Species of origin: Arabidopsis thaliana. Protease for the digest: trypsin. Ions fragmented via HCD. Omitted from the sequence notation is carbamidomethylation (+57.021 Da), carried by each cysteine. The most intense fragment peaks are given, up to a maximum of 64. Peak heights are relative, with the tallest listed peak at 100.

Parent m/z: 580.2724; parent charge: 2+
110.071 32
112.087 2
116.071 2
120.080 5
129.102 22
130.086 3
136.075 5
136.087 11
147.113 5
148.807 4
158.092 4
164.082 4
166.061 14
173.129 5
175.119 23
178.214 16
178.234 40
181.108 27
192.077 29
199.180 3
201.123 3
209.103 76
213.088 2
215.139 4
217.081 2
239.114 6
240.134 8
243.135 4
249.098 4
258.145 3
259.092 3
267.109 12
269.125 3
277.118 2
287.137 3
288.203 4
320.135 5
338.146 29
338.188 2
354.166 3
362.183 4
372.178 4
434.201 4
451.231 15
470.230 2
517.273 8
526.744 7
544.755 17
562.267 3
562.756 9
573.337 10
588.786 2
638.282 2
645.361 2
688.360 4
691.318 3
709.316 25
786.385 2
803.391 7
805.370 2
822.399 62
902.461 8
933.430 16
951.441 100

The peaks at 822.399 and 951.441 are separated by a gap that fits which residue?
A residue mass of 129.043, that of glutamate (E), matches the observed gap of 129.042.

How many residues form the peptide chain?
It contains 9 residues.

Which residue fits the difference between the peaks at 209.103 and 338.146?
A residue mass of 129.043, that of glutamate (E), matches the observed gap of 129.043.

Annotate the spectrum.
y1 +R at 175.119, y6 at 822.399, y7 +E at 951.441, y8^2 +H at 544.755, b2 +AH at 209.103, b3 +E at 338.146, b4 +L at 451.231, b6 +EE at 709.316, y1-NH3 at 158.092, y2-NH3 at 287.137, y3-NH3 at 434.201, y6-NH3 at 805.370, y7-H2O at 933.430, b3-H2O at 320.135, b5-H2O at 562.267, a2 at 181.108, int EL-CO at 215.139, int HE-CO at 239.114, int EL at 243.135, int HE-H2O at 249.098, int EE at 259.092, int HE at 267.109, int EF at 277.118, int ELE-H2O at 354.166, int ELE at 372.178, imm. H at 110.071, imm. R-NH3 at 112.087, imm. F at 120.080

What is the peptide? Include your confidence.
{"AHELEEFER": "confident, 99%"}

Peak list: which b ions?
b2, b3, b4 and b6.